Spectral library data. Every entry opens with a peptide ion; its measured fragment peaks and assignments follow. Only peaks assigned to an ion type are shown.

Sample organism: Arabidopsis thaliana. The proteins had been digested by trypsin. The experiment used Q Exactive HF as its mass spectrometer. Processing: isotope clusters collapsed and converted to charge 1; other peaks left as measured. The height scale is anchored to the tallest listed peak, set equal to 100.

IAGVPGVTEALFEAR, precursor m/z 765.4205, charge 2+
120.081	2	imm F
155.081	3	int. PG
157.134	3	a2
175.119	2	y1
185.128	9	b2
201.123	1	int. VT
228.134	2	int. AGV
242.150	27	b3
246.156	5	y2
254.150	3	int. GVP
313.223	22	a4
341.218	5	b4
355.196	1	int. PGVT
484.240	1	int. PGVTE
522.267	2	y4
635.352	2	y5
706.389	4	y6
835.430	3	y7
936.479	10	y8
1035.550	1	y9
1092.568	6	y10
1171.610	2	y11-H2O
1189.620	100	y11
1345.712	2	y13
1355.719	1	b14
Reliability: 99%

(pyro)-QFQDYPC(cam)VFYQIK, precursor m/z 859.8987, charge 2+
130.086	3	y1-NH3
136.076	7	imm Y
147.113	6	y1
231.113	9	a2
244.093	18	int. QD
258.090	8	int. PC(cam)
259.108	14	b2
260.197	5	y2
276.134	4	int. FQ
292.129	3	int. YQ
357.159	12	int. PC(cam)V
359.171	3	a3
370.245	3	y3-H2O
371.228	4	y3-NH3
387.166	47	b3
388.255	7	y3
474.197	6	a4
485.166	6	b4-NH3
502.193	62	b4
504.226	8	int. PC(cam)VF
551.318	13	y4
637.263	2	a5
665.256	4	b5
667.289	5	int. PC(cam)VFY
698.389	16	y5
795.348	10	int. PC(cam)VFYQ
797.462	6	y6
957.487	7	y7
1037.517	3	y8-NH3
1054.538	100	y8
1217.605	9	y9
1332.631	6	y10
Reliability: 99%

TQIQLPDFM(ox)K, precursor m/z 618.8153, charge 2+
86.097	22	imm L/I
101.071	4	imm Q
120.080	5	imm F
129.102	6	y1-H2O
147.113	6	y1
202.119	5	a2
212.103	6	b2-H2O
213.087	6	b2-NH3
230.113	100	b2
242.150	14	int. QI
294.148	6	y2
343.198	14	b3
441.216	8	y3
471.257	8	b4
559.286	9	y9-H2O 2+
589.297	21	y5-CH4SO
653.296	56	y5
702.382	8	y6-CH4SO
766.381	22	y6
830.442	5	y7-CH4SO
876.427	4	y7-H2O
877.407	15	y7-NH3
894.438	14	y7
943.520	18	y8-CH4SO
1007.523	26	y8
Reliability: 99%